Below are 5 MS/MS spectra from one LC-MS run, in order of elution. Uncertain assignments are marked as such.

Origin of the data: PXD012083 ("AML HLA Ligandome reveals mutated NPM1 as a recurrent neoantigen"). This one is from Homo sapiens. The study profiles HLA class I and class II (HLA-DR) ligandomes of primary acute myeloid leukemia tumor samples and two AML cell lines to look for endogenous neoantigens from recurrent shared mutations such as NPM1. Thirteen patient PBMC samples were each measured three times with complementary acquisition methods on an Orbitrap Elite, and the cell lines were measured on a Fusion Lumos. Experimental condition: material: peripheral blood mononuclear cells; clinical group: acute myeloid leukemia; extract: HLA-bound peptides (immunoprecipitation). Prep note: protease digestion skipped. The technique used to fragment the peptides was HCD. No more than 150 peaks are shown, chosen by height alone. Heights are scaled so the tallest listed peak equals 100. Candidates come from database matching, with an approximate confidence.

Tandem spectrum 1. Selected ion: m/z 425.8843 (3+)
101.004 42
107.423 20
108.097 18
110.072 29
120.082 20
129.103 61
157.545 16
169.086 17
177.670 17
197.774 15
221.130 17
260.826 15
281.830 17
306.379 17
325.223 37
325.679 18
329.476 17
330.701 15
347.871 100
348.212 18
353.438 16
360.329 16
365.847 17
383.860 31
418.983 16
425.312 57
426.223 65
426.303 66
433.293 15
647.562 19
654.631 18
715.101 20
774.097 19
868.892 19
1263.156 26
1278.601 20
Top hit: not identified

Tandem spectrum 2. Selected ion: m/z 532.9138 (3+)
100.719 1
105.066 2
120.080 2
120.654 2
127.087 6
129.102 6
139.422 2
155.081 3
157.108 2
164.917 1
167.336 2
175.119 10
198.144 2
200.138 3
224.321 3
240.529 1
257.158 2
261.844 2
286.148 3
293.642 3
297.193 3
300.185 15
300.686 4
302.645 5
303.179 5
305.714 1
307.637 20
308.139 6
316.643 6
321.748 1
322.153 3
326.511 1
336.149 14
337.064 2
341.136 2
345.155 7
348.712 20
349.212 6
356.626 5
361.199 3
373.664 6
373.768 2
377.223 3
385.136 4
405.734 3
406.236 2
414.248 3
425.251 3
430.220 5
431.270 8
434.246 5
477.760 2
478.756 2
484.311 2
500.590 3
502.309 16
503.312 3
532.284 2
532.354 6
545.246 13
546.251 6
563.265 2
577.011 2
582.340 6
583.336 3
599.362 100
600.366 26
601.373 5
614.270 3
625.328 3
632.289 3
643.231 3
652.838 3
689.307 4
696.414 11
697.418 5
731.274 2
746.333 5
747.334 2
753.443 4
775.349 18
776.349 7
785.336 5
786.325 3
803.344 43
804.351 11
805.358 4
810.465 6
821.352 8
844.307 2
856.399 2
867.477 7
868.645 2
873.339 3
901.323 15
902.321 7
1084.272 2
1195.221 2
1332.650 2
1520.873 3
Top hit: AKAAVGPTGGGGGGDFDY
Estimated probability: 80%
Peaks accounted for:
| m/z | ion |
|---|---|
| 120.08 | imm(F) |
| 127.09 | b(3)-18^2+ |
| 200.14 | b(2) |
| 348.71 | b(8)^2+ |
| 349.21 | b(8)^2+ 13C |
| 377.22 | b(9)^2+ |
| 405.73 | b(10)^2+ |
| 406.24 | b(10)^2+ 13C |
| 434.25 | b(11)^2+ |
| 696.41 | b(8) |
| 697.42 | b(8) 13C |
| 753.44 | b(9) |
| 810.47 | b(10) |
| 844.31 | y(9) |
| 867.48 | b(11) |
| 901.32 | y(10) |
| 902.32 | y(10) 13C |

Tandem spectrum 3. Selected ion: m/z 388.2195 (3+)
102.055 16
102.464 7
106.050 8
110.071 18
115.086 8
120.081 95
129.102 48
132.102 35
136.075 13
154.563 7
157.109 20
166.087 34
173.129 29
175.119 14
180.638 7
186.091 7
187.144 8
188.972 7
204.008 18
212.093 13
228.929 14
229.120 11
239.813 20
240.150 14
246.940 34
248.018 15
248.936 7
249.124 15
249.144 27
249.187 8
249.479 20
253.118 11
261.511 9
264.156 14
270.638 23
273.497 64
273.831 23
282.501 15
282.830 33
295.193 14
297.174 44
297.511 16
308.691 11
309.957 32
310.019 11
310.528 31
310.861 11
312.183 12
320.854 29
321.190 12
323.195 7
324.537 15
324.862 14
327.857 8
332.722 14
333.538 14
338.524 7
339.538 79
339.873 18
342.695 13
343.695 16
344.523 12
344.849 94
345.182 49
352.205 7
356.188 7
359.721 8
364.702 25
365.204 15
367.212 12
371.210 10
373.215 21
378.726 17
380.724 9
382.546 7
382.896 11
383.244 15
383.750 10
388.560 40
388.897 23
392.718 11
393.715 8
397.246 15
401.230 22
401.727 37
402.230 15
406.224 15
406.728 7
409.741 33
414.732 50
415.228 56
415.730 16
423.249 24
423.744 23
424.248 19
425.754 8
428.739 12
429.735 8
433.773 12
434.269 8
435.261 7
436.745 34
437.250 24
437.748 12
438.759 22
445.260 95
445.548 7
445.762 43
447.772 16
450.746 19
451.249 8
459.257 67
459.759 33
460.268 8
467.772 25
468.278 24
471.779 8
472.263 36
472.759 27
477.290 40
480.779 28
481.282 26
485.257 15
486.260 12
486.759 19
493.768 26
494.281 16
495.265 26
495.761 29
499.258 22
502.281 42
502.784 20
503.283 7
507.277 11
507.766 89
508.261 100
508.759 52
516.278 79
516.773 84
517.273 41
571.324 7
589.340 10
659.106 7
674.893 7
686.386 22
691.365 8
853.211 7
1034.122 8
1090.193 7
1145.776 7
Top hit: RRRFETANL
Estimated probability: 85%
Calculated monoisotopic mass: 1161.6367 Da
Matched intensity: 22%
Bond coverage: 6 of 8
Protein's organism: Homo sapiens
Peaks accounted for:
| m/z | ion |
|---|---|
| 102.06 | imm(E) |
| 120.08 | imm(F) |
| 132.10 | y(1) |
| 157.11 | b(2)^2+ |
| 229.12 | y(2)-17 |
| 308.69 | b(4)^2+ |
| 364.70 | b(5)-17^2+ |
| 365.20 | b(5)-17^2+ 13C |
| 373.22 | b(5)^2+ |
| 382.55 | precursor-17^3+ |
| 414.73 | b(6)-18^2+ |
| 415.23 | b(6)-17^2+ |
| 415.73 | b(6)-17^2+ 13C |
| 423.74 | b(6)^2+ |
| 424.25 | b(6)^2+ 13C |
| 450.75 | b(7)-17^2+ |
| 451.25 | b(7)-17^2+ 13C |
| 459.26 | b(7)^2+ |
| 459.76 | b(7)^2+ 13C |
| 495.27 | y(8)-17^2+ |
| 507.28 | b(8)-18^2+ |
| 507.77 | b(8)-17^2+ |
| 516.28 | b(8)^2+ |

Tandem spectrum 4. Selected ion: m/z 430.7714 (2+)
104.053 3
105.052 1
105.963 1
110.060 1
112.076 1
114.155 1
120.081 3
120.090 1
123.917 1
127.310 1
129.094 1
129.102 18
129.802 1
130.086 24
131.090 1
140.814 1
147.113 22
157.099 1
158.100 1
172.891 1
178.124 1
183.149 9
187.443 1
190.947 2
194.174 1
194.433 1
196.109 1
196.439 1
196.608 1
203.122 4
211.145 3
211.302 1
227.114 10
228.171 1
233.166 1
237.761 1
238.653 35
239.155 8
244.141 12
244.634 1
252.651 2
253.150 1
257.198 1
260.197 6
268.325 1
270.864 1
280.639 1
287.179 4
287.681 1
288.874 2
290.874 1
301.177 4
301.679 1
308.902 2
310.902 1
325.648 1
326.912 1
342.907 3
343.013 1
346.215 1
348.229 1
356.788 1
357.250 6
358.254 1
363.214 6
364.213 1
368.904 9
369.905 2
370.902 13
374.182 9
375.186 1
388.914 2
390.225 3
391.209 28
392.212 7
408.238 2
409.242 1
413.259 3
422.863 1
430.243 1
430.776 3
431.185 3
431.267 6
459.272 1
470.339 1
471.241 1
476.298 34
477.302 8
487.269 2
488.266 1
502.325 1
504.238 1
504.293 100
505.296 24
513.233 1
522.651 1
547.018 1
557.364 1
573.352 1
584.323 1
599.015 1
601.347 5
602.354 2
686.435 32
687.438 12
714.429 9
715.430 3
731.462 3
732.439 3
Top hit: SRFIPLK
Estimated probability: 75%
Peaks accounted for:
| m/z | ion |
|---|---|
| 120.08 | imm(F) |
| 129.10 | y(1)-18 |
| 130.09 | y(1)-17 |
| 131.09 | y(1)-17 13C |
| 147.11 | y(1) |
| 183.15 | IP-28 internal |
| 211.15 | IP internal |
| 227.11 | b(2)-17 |
| 244.14 | b(2) |
| 252.65 | b(4)^2+ |
| 253.15 | b(4)^2+ 13C |
| 260.20 | y(2) |
| 301.18 | b(5)^2+ |
| 301.68 | b(5)^2+ 13C |
| 357.25 | y(3) |
| 358.25 | y(3) 13C |
| 363.21 | a(3) |
| 364.21 | a(3) 13C |
| 374.18 | b(3)-17 |
| 375.19 | b(3)-17 13C |
| 391.21 | b(3) |
| 392.21 | b(3) 13C |
| 470.34 | y(4) |
| 476.30 | a(4) |
| 477.30 | a(4) 13C |
| 487.27 | b(4)-17 |
| 504.29 | b(4) |
| 505.30 | b(4) 13C |
| 573.35 | a(5) |
| 584.32 | b(5)-17 |
| 601.35 | b(5) |
| 602.35 | b(5) 13C |
| 686.44 | a(6) |
| 687.44 | a(6) 13C |
| 714.43 | b(6) |
| 715.43 | b(6) 13C |

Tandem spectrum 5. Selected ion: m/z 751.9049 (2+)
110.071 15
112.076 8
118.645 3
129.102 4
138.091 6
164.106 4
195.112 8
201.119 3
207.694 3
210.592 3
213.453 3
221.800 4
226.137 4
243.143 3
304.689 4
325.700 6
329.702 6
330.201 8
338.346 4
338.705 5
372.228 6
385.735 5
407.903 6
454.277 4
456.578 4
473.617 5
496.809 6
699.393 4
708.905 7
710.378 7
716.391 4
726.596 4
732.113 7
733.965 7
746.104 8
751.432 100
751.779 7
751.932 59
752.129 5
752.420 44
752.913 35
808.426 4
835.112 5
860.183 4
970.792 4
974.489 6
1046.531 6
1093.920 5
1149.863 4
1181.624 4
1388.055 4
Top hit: no peptide assigned